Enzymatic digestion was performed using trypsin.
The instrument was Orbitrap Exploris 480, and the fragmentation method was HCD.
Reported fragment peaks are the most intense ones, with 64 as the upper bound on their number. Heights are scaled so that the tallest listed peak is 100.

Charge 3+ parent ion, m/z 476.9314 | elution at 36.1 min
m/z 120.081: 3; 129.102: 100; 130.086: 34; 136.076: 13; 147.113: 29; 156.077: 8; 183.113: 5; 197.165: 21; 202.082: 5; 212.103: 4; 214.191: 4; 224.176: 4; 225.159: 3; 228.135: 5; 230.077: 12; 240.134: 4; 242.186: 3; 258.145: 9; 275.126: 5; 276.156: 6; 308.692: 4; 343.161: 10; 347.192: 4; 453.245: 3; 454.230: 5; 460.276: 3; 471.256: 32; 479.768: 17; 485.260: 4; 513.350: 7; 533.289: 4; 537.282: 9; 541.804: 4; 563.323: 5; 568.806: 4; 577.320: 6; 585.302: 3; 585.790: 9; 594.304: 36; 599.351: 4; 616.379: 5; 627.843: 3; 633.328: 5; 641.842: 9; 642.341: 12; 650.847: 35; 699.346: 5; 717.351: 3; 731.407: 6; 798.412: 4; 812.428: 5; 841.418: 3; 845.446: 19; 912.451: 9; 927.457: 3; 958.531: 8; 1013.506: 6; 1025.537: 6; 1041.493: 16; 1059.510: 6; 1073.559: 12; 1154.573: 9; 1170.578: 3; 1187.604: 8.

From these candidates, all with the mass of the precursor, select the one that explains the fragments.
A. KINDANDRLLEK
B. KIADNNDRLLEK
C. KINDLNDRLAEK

Choice C, KINDLNDRLAEK.

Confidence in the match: confident
Fragment matches:
mz,ion
129.102,y1-H2O
130.086,y1-NH3
147.113,y1
202.082,ND-CO internal
214.191,a2
224.176,b2-H2O
225.159,b2-NH3
228.135,IN internal
230.077,ND internal
242.186,b2
258.145,y2-H2O
276.156,y2
308.692,y5++
343.161,IND internal
347.192,y3
453.245,b4-H2O
454.230,b4-NH3
460.276,y4
471.256,b4
479.768,y8++
485.260,b8++
533.289,b9-NH3++
537.282,y9++
541.804,b9++
568.806,b10-NH3++
577.320,b10++
585.302,y10-H2O++
585.790,y10-NH3++
594.304,y10++
599.351,y5-NH3
616.379,y5
633.328,b11-NH3++
641.842,b11++
642.341,b11++ isotope
650.847,y11++
731.407,y6
845.446,y7
958.531,y8
1073.559,y9
1170.578,y10-NH3
1187.604,y10